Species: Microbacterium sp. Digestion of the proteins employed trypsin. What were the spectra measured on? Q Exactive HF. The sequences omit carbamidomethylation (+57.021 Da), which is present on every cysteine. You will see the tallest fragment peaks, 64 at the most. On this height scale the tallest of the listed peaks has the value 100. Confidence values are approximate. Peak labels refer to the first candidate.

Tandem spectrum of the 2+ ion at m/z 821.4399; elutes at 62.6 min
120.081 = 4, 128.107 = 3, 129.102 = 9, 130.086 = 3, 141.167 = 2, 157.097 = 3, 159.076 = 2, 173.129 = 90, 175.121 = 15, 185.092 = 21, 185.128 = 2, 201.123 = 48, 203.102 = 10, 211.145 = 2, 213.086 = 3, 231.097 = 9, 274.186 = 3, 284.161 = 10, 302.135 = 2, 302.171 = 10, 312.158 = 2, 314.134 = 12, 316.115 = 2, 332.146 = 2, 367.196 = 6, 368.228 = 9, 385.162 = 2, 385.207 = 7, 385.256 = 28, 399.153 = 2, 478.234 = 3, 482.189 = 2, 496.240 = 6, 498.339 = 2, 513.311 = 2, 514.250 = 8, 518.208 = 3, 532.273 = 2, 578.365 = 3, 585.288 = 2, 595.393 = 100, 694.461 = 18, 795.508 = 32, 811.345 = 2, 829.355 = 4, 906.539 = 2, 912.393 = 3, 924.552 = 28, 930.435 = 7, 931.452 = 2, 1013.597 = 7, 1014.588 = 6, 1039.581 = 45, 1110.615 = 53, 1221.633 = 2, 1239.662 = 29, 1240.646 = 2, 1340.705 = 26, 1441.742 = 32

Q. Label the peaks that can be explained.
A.
  173.129 a2
  175.121 y1
  185.092 internal TT-H2O
  201.123 b2
  203.102 internal TT
  211.145 internal PL
  213.086 internal TE-H2O
  231.097 internal TE
  284.161 b3-H2O
  302.135 internal TEA
  302.171 b3
  314.134 internal TTE-H2O
  316.115 internal EAD
  332.146 internal TTE
  368.228 y3-NH3
  385.207 b4-H2O
  385.256 y3
  498.339 y4
  514.250 b5-H2O
  578.365 y5-NH3
  585.288 b6-H2O
  595.393 y5
  694.461 y6
  795.508 y7
  829.355 b8-H2O
  906.539 y8-H2O
  924.552 y8
  1039.581 y9
  1110.615 y10
  1239.662 y11
  1340.705 y12
  1441.742 y13

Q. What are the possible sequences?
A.
- TVTTEADETVPLPLR: confident, 99%

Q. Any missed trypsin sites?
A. No, none.